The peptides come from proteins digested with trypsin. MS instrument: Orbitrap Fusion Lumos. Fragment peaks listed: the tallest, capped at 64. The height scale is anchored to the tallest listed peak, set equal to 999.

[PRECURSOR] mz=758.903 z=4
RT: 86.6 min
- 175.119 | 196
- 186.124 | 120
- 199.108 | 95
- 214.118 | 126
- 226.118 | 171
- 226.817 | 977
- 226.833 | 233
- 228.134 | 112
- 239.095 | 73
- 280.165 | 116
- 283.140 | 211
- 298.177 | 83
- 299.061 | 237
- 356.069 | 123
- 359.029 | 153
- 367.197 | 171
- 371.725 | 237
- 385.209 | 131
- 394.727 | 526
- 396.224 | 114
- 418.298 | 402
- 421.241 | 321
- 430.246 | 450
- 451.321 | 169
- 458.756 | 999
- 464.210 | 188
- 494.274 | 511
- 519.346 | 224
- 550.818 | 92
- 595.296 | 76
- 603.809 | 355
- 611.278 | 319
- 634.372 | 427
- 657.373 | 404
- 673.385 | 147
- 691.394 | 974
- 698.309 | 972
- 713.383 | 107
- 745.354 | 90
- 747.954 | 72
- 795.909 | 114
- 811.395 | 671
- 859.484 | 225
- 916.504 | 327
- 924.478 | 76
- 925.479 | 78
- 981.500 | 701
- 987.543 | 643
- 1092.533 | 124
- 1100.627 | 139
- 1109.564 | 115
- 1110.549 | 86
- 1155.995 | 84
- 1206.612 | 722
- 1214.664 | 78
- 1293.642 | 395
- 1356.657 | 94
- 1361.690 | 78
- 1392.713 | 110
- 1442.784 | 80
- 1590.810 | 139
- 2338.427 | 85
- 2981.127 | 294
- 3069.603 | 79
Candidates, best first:
1. (tmtpro)-ITN(deam)GPAGALNVEPTVSPQGLLSFSSDR | near certain
Modifications: a TMTpro tag on the N-terminus and deamidation on N3; Formula: C126[13C]7H215N33[15N]2O45; Share of listed intensity explained: 60%; Backbone bonds with an ion: 21 of 26; Source protein: Tol-Pal system protein TolB (tolB, Q6MRB2); Protein's organism: Bdellovibrio bacteriovorus; Neutral mass: 3031.583 Da
Interpreted peaks: 175.119 -> y1; 186.124 -> int. NV-CO; 199.108 -> int. PT; 214.118 -> int. NV; 226.118 -> int. PQ; 228.134 -> int. LN; 280.165 -> int. PTV-H2O; 283.140 -> int. PQG; 298.177 -> int. PTV; 385.209 -> int. PTVS; 396.224 -> int. PQGL; 418.298 -> b1; 464.210 -> y4; 519.346 -> b2; 595.296 -> y11-NH3++; 603.809 -> y11++; 611.278 -> y5; 634.372 -> b3; 673.385 -> b4-H2O; 691.394 -> b4; 698.309 -> y6; 795.909 -> y15++; 811.395 -> y7; 859.484 -> b6; 916.504 -> b7; 924.478 -> y8; 925.479 -> y8 13C; 981.500 -> y9; 987.543 -> b8; 1092.533 -> y10-NH3; 1100.627 -> b9; 1109.564 -> y10; 1206.612 -> y11; 1214.664 -> b10; 1293.642 -> y12; 1392.713 -> y13; 1442.784 -> b12; 1590.810 -> y15